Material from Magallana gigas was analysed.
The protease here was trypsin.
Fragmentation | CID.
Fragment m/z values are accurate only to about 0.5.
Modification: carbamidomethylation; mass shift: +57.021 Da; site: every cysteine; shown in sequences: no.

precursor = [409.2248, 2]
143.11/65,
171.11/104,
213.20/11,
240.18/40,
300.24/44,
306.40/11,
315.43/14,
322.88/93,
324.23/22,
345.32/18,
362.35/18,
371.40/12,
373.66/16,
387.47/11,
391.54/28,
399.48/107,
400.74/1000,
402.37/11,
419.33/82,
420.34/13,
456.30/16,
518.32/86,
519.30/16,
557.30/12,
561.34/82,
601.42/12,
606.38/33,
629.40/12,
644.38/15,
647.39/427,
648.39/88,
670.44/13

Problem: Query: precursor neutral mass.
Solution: 816.435 Da; that is (m/z − 1.00728) times 2.

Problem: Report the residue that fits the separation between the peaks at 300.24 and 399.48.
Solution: The interval measures 99.24 and matches valine (V), residue mass 99.07.

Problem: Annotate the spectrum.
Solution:
- 419.33: y(5)
- 518.32: y(6) +V
- 647.39: y(7) +E
- 324.23: y(7) 2+
- 171.11: b(2) +AV
- 300.24: b(3) +E
- 399.48: b(4) +V
- 143.11: a(2)
- 420.34: y(5) isotope
- 519.30: y(6) isotope
- 648.39: y(7) isotope

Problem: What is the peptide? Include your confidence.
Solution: AVEVGGTGK
Est. probability: 99%

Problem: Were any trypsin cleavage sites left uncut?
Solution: No missed cleavages.

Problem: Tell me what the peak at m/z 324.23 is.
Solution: The signal at m/z 324.23 is annotated y(7) 2+: the last 7 residues (EVGGTGK), charge 2+.

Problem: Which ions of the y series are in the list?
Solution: y5, y6 and y7.